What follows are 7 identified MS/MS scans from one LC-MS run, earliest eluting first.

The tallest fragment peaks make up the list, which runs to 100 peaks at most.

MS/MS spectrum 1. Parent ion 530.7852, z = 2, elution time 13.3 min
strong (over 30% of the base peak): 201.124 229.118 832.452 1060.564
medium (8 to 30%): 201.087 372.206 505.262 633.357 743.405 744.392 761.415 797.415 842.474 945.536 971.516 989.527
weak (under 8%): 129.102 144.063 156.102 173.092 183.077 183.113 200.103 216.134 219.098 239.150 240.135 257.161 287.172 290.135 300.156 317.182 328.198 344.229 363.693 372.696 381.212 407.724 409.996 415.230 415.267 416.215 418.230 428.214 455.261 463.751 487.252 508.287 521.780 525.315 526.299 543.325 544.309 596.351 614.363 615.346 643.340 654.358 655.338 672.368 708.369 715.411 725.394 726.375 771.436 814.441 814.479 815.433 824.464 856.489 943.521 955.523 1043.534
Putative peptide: DIAQKSKAEA
Match confidence: secure
Peak annotations:
832.452,y8
1060.564,parent
201.124,a2
229.118,b2
633.357,y6
743.405,y7-H2O
201.087,y2-H2O
505.262,y5
945.536,y9
761.415,y7
842.474,b8
971.516,b9
744.392,y7-NH3
372.206,y7-H2O++
300.156,b3
824.464,b8-H2O
200.103,int. AQ
771.436,b7
381.212,y7++
943.521,a9
372.696,y7-NH3++
643.340,b6
814.441,y8-H2O
418.230,y4
219.098,y2
521.780,parent-H2O++
317.182,y6++
428.214,b4
344.229,int. KSK
415.230,int. AQKS
290.135,y3
328.198,int. AQK
216.134,int. KS
416.215,int. SKAE
415.267,int. KSKA
615.346,y6-H2O
487.252,y5-H2O
815.433,y8-NH3
257.161,int. QK
814.479,a8
287.172,int. SKA
407.724,y8-H2O++

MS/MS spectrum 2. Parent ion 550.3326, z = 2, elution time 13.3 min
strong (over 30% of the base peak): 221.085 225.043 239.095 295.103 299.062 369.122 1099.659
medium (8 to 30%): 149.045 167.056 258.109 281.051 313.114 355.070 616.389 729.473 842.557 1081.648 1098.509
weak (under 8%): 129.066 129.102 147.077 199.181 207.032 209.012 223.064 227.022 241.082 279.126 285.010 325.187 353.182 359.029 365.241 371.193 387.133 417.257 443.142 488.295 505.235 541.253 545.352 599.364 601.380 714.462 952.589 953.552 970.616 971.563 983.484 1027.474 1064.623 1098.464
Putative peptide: EQLIAKNRK
Match confidence: probable
Peak annotations:
1099.659,parent
616.389,y5
842.557,y7
729.473,y6
258.109,b2
545.352,y4
353.182,b3-H2O
953.552,b8
371.193,b3
970.616,y8
417.257,y3
365.241,y6++
599.364,y5-NH3
129.102,y1-H2O
241.082,b2-NH3

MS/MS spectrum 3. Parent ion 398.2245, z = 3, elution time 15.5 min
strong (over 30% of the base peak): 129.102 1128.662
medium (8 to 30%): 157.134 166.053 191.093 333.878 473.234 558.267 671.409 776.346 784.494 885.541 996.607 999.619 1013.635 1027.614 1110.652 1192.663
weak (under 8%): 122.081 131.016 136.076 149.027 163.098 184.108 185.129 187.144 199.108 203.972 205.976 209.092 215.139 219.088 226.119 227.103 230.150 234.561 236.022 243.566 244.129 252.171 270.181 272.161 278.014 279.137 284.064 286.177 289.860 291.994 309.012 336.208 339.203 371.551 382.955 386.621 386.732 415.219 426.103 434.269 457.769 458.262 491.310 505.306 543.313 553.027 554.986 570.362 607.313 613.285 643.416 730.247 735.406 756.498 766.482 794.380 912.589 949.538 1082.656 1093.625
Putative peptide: DKLTKKEALM[Oxidation]
Match confidence: probable
Peak annotations:
885.541,y8-CH4SO
166.053,y1
1192.663,parent
1013.635,y9-CH4SO
671.409,y6-CH4SO
999.619,a9
1027.614,b9
226.119,b2-H2O
949.538,y8
244.129,b2
543.313,y5-CH4SO
215.139,y2-CH4SO
457.769,b8++
339.203,b3-H2O
607.313,y5
505.306,b9-H2O++
279.137,y2
415.219,y4-CH4SO
286.177,y3-CH4SO
735.406,y6
227.103,b2-NH3
458.262,b4

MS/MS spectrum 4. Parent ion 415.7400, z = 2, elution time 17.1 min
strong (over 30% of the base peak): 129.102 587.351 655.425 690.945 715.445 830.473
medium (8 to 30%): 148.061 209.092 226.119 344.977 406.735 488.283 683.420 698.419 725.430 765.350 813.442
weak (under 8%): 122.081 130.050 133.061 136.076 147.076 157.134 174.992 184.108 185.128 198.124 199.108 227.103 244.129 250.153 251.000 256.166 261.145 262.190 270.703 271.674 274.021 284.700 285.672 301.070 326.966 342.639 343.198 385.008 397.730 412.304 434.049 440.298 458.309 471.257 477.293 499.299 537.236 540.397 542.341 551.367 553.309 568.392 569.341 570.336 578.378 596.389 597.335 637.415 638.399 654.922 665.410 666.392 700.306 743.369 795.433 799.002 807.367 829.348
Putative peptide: DKVRALE
Match confidence: secure
Peak annotations:
587.351,y5
830.473,parent
655.425,a6
715.445,y6
683.420,b6
488.283,y4
148.061,y1
698.419,y6-NH3
226.119,b2-H2O
406.735,parent-H2O++
570.336,b5
130.050,y1-H2O
440.298,int. VRAL
244.129,b2
499.299,b4
569.341,y5-H2O
542.341,a5
261.145,y2
343.198,b3
227.103,b2-NH3
285.672,b5++
665.410,b6-H2O
157.134,int. AL-CO
185.128,int. AL
471.257,y4-NH3
666.392,b6-NH3
553.309,b5-NH3
250.153,b4++

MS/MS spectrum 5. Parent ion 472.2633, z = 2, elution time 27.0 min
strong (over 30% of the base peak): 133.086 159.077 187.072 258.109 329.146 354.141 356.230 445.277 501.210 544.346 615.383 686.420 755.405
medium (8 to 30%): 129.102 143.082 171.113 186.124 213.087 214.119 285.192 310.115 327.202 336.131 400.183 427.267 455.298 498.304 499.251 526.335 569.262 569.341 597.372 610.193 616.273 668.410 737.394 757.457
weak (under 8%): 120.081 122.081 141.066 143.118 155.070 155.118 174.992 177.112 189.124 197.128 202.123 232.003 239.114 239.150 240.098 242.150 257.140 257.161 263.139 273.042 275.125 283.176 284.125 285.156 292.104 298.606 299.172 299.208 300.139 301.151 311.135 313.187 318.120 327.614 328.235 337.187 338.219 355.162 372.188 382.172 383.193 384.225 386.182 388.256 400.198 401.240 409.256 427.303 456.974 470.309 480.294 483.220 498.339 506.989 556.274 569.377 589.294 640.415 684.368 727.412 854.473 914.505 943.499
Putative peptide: DAAAAVGKAVA
Match confidence: probable
Peak annotations:
187.072,b2
258.109,b3
755.405,b9
159.077,a2
445.277,y5
615.383,y7
544.346,y6
329.146,b4
356.230,int. AVGK
686.420,y8
186.124,int. GK
400.183,b5
143.082,int. AA
285.192,int. VGK
214.119,int. AAA
757.457,y9
737.394,b9-H2O
499.251,b6
171.113,y2-H2O
684.368,b8
388.256,y4
257.161,int. GKA
854.473,b10
189.124,y2
311.135,b4-H2O
372.188,a5
313.187,int. AAAV
299.172,int. AAVG
242.150,y3-H2O
285.156,int. AAAA
382.172,b5-H2O
727.412,a9
240.098,b3-H2O
556.274,b7
301.151,a4
299.208,int. KAV

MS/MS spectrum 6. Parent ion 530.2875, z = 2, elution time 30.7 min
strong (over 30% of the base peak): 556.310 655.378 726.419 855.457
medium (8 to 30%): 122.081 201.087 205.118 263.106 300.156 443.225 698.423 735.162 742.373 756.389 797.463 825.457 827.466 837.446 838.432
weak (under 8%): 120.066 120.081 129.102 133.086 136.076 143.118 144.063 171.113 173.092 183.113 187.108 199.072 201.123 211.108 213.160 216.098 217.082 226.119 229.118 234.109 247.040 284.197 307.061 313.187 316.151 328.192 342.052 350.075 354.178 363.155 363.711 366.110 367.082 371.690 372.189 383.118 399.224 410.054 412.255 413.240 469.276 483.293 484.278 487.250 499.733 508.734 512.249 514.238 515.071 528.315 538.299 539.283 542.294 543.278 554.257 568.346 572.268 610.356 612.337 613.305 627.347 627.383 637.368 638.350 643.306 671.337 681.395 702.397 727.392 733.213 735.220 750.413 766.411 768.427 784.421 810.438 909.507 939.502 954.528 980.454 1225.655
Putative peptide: DKQAIVAEVS
Match confidence: secure
Peak annotations:
855.457,b8
655.378,b6
726.419,b7
556.310,b5
205.118,y2
201.087,int. AE
300.156,int. VAE
827.466,a8
443.225,b4
838.432,b8-NH3
698.423,a7
837.446,b8-H2O
171.113,int. VA
328.192,b6++
201.123,int. EV-CO
187.108,y2-H2O
313.187,int. QAI
627.383,a6
528.315,a5
354.178,b3-H2O
229.118,int. EV
372.189,b3
173.092,int. AE-CO
399.224,int. VAEV
539.283,b5-NH3
363.711,b7++
316.151,y3-H2O
954.528,b9
638.350,b6-NH3
226.119,b2-H2O
538.299,b5-H2O
412.255,int. QAIV
213.160,int. IV
211.108,int. EV-H2O
143.118,int. VA-CO
413.240,int. IVAE
284.197,int. AIV
637.368,b6-H2O

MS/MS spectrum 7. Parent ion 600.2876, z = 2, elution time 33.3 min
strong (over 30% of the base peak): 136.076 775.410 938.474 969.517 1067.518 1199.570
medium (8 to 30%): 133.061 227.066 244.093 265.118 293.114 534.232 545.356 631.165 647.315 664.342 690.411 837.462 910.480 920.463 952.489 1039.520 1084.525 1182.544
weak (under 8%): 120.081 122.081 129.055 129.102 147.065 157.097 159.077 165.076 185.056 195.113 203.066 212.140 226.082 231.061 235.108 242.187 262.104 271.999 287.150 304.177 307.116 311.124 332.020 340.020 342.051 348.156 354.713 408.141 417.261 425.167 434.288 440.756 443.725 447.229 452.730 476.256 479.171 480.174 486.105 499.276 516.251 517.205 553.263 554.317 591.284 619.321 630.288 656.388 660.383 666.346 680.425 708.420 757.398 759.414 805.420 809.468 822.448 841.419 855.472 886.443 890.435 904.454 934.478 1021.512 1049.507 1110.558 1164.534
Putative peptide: DDFRLKYEN
Match confidence: secure
Peak annotations:
1199.570,parent
969.517,y7
775.410,b6
1067.518,b8
938.474,b7
136.076,imm Y
920.463,b7-H2O
952.489,y7-NH3
910.480,a7
1039.520,a8
133.061,y1
244.093,y2-H2O
647.315,b5
293.114,int. YE
545.356,int. FRLK
534.232,b4
265.118,int. YE-CO
120.081,imm F
262.104,y2
231.061,b2
1049.507,b8-H2O
203.066,a2
425.167,y3
619.321,a5
822.448,y6
591.284,parent-H2O++
805.420,y6-NH3
553.263,y4
517.205,b4-NH3
476.256,y7-H2O++
304.177,int. FR
408.141,y3-NH3
417.261,int. FRL
630.288,b5-NH3
242.187,int. LK
757.398,b6-H2O
666.346,y5

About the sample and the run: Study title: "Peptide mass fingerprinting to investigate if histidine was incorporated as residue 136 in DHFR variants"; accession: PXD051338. This one is from Escherichia coli. The study tests whether a D-arm-less suppressor tRNA (mini HisT) is accepted by the E. coli translation machinery. DHFR variants with a GTA codon at position 136 were made in a modified PURE in vitro translation system with or without mini HisT, and gel bands were analysed by peptide mass fingerprinting to see whether histidine or valine was incorporated at residue 136. Experimental condition: material: SDS-PAGE gel band of in vitro translated DHFR (PURE system); extract: in-gel Asp-N digest. Enzyme: Asp-N. Spectra were acquired on Orbitrap Exploris 480.